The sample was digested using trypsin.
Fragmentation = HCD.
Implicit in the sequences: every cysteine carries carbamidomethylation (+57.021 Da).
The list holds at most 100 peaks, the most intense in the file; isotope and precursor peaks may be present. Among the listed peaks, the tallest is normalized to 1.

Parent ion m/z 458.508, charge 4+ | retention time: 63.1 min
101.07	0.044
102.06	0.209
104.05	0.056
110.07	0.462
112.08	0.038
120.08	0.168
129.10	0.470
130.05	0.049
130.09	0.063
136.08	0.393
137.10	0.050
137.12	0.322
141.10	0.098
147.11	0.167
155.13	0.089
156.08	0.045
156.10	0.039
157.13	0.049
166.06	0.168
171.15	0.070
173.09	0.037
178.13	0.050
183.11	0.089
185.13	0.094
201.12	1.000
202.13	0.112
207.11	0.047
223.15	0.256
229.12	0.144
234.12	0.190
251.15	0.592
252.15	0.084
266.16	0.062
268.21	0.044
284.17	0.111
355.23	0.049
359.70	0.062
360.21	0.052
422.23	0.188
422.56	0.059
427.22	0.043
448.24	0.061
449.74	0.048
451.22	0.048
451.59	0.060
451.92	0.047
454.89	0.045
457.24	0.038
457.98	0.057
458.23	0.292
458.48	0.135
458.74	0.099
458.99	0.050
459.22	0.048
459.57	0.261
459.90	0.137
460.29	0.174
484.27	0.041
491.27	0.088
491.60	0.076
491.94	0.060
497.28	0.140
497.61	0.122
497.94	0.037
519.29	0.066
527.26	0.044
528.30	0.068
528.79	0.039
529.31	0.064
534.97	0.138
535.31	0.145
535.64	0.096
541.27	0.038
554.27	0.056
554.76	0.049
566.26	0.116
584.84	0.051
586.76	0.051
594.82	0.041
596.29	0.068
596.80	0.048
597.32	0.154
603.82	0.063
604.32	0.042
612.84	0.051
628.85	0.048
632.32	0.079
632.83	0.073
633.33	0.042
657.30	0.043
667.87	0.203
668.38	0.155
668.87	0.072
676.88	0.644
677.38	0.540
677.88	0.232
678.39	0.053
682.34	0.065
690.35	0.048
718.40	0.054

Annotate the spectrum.
| m/z | ion |
|---|---|
| 102.06 | immonium E |
| 110.07 | immonium H |
| 129.10 | y1-H2O |
| 130.09 | y1-NH3 |
| 147.11 | y1 |
| 201.12 | a2 |
| 202.13 | a2 isotope |
| 229.12 | b2 |
| 266.16 | y2-H2O |
| 284.17 | y2 |
| 427.22 | int. PSLE |
| 451.59 | y11+++ |
| 451.92 | y11+++ isotope |
| 497.28 | y12+++ |
| 497.61 | y12+++ isotope |
| 519.29 | y8-H2O++ |
| 528.30 | y8++ |
| 534.97 | y13+++ |
| 535.31 | y13+++ isotope |
| 535.64 | y13+++ 2nd isotope |
| 584.84 | y9++ |
| 667.87 | y11-H2O++ |
| 668.38 | y11-H2O++ isotope |
| 668.87 | y11-H2O++ 2nd isotope |
| 676.88 | y11++ |
| 677.38 | y11++ isotope |
| 677.88 | y11++ 2nd isotope |
| 678.39 | y11++ 3rd isotope |

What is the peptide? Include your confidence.
DLLHPSLEEEKKKHK - 0.99

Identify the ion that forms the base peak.
m/z 201.12 corresponds to a2, i.e. the first 2 residues (DL), charge 1+, minus CO.

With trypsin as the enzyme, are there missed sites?
Missed after K11, K12 and K13; count 3.